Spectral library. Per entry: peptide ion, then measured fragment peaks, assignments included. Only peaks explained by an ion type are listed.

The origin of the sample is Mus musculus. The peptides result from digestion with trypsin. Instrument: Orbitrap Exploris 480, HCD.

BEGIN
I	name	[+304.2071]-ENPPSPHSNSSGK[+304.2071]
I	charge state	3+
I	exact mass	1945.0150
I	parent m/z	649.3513
|m/z|I(rel)|assignment|
|---|---|---|
|207.126|252|int(PH-CO)|
|235.121|279|int(PH)|
|264.136|55|int(PPS-H2O)|
|282.146|100|int(PPS)|
|305.217|125|whole tag|
|406.265|75|a(1)|
|434.260|229|b(1)|
|451.323|128|y(1)|
|508.346|138|y(2)|
|510.776|128|y(7)^2|
|520.310|148|a(2)|
|532.282|158|b(7)^2|
|548.304|999|b(2)|
|550.299|48|y(8)-H2O^2|
|559.304|71|y(8)^2|
|575.799|52|b(8)^2|
|595.377|185|y(3)|
|643.678|58|parent-NH3^3|
|645.357|128|b(3)|
|682.411|212|y(4)|
|691.362|57|y(11)-NH3^2|
|699.872|200|y(11)^2|
|796.454|137|y(5)|
|801.449|122|a(5)|
|811.432|144|b(5)-H2O|
|829.443|411|b(5)|
|883.487|371|y(6)|
|1020.549|112|y(7)|
|1117.600|74|y(8)|
|1301.691|73|y(10)|
END
P(correct): 0.99

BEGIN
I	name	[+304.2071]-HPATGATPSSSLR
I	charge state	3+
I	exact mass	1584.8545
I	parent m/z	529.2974
|m/z|I(rel)|assignment|
|---|---|---|
|141.103|140|int(PA-CO)|
|158.093|27|y(1)-NH3|
|159.077|56|int(TG)|
|169.098|132|int(PA)|
|175.120|174|y(1)|
|185.093|24|int(PS)|
|221.642|93|b(1)^2|
|230.115|68|int(ATG)|
|252.136|57|int(PAT-H2O)|
|270.147|47|int(PAT)|
|270.169|106|b(2)^2|
|271.179|24|y(2)-NH3|
|305.216|86|whole tag|
|305.688|65|b(3)^2|
|323.681|33|y(6)^2|
|327.168|34|int(PATG)|
|331.163|22|int(TGAT)|
|347.206|79|b(4)-H2O^2|
|359.158|25|int(PSSS)|
|375.238|21|y(3)|
|375.717|106|b(5)-H2O^2|
|384.723|106|b(5)^2|
|411.235|23|b(6)-H2O^2|
|414.281|253|a(1)|
|420.242|66|b(6)^2|
|442.276|999|b(1)|
|461.760|23|b(7)-H2O^2|
|462.269|53|y(4)|
|549.303|146|y(5)|
|610.366|55|b(3)|
|628.345|31|y(6)-H2O|
|629.328|75|y(6)-NH3|
|646.356|527|y(6)|
|747.404|106|y(7)|
|818.442|65|y(8)|
|857.451|27|y(9)-H2O|
|875.463|241|y(9)|
|958.504|46|y(10)-H2O|
|976.513|262|y(10)|
|1029.539|27|y(11)-H2O|
|1047.549|59|y(11)|
|1144.602|57|y(12)|
END
P(correct): 0.99

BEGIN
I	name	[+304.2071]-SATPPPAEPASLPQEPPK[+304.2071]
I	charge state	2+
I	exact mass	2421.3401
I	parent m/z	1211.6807
|m/z|I(rel)|assignment|
|---|---|---|
|195.114|26|int(PP)|
|226.120|45|int(PQ)|
|298.142|30|int(PAE)|
|305.216|38|whole tag|
|355.164|59|int(PQE)|
|363.205|46|int(PPPA)|
|392.249|90|b(1)|
|395.195|83|int(PPAE)|
|435.292|32|a(2)|
|445.276|19|b(2)-H2O|
|451.323|190|y(1)|
|452.218|18|int(PQEP)|
|463.287|157|b(2)|
|492.249|205|int(PPPAE)|
|536.340|87|a(3)|
|546.325|84|b(3)-H2O|
|548.377|148|y(2)|
|563.287|21|int(PPAEPA)|
|564.335|529|b(3)|
|627.419|28|y(3)-H2O|
|643.378|37|b(4)-H2O|
|645.430|999|y(3)|
|661.389|35|b(4)|
|756.463|76|y(4)-H2O|
|774.474|57|y(4)|
|881.495|55|y(14)^2|
|926.533|37|b(7)|
|930.022|85|y(15)^2|
|981.575|23|y(6)-H2O|
|999.587|374|y(6)|
|1055.577|150|b(8)|
|1112.671|28|y(7)|
|1310.700|26|b(11)|
|1367.795|75|y(10)|
|1405.774|24|b(12)-H2O|
|1423.785|37|b(12)|
|1664.930|18|y(13)|
|1761.984|36|y(14)|
|1859.036|55|y(15)|
END
P(correct): 0.90